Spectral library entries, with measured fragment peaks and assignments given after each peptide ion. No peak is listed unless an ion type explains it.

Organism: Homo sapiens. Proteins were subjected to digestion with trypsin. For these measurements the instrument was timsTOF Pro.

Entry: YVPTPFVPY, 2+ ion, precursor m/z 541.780
1) 245.130 | 45.70 (b2-H2O)
2) 263.139 | 7.18 (b2)
3) 279.135 | 76.71 (y2)
4) 344.197 | 100.00 (int. PFV)
5) 443.230 | 62.11 (b4-H2O)
6) 507.262 | 38.87 (y4-H2O)
7) 525.279 | 7.79 (y4)
8) 622.321 | 9.34 (y5)
9) 677.367 | 10.02 (a6)
10) 705.366 | 37.92 (b6)
11) 820.421 | 12.52 (y7)
Assignment confidence: almost certain

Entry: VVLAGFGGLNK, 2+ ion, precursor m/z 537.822
1) 261.157 | 7.54 (y2)
2) 312.228 | 6.60 (b3)
3) 319.142 | 5.79 (int. GFGG)
4) 333.156 | 3.21 (int. AGFG)
5) 374.241 | 4.01 (y3)
6) 431.261 | 20.51 (y4)
7) 471.257 | 3.03 (y5-NH3)
8) 488.286 | 38.92 (y5)
9) 635.349 | 15.04 (y6)
10) 692.372 | 79.59 (y7)
11) 763.409 | 100.00 (y8)
12) 859.465 | 7.99 (y9-NH3)
13) 876.493 | 85.69 (y9)
14) 975.559 | 13.90 (y10)
Assignment confidence: almost certain

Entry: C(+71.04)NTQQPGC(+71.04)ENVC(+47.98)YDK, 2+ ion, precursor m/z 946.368
1) 262.141 | 8.83 (y2)
2) 272.069 | 4.22 (b2-NH3)
3) 289.097 | 9.14 (b2)
4) 362.154 | 4.14 (a3)
5) 390.144 | 14.06 (b3)
6) 425.200 | 17.18 (y3)
7) 500.193 | 12.84 (b4-H2O)
8) 501.176 | 11.91 (b4-NH3)
9) 518.206 | 18.58 (b4)
10) 576.196 | 27.25 (y4)
11) 628.254 | 12.29 (b5-H2O)
12) 629.237 | 20.87 (b5-NH3)
13) 646.263 | 100.00 (b5)
14) 726.282 | 4.34 (b6-NH3)
15) 782.325 | 5.39 (b7-H2O)
16) 789.300 | 4.54 (y6)
17) 800.337 | 4.92 (b7)
18) 918.353 | 5.33 (y7)
19) 974.379 | 5.07 (b8)
20) 1103.443 | 3.99 (b9)
21) 1217.461 | 3.85 (b10)
22) 1246.466 | 73.19 (y10)
23) 1316.535 | 11.41 (b11)
24) 1374.528 | 5.39 (y11)
Assignment confidence: highly likely

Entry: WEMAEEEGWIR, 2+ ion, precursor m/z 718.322
1) 316.130 | 22.09 (b2)
2) 447.175 | 20.58 (b3)
3) 531.302 | 21.18 (y4)
4) 660.344 | 20.36 (y5)
5) 709.806 | 63.53 (p-NH3++)
6) 789.390 | 44.48 (y6)
7) 918.436 | 59.08 (y7)
8) 989.470 | 72.27 (y8)
9) 1120.509 | 100.00 (y9)
10) 1249.549 | 10.81 (y10)
11) 1250.552 | 15.82 (y10 13C)
Assignment confidence: almost certain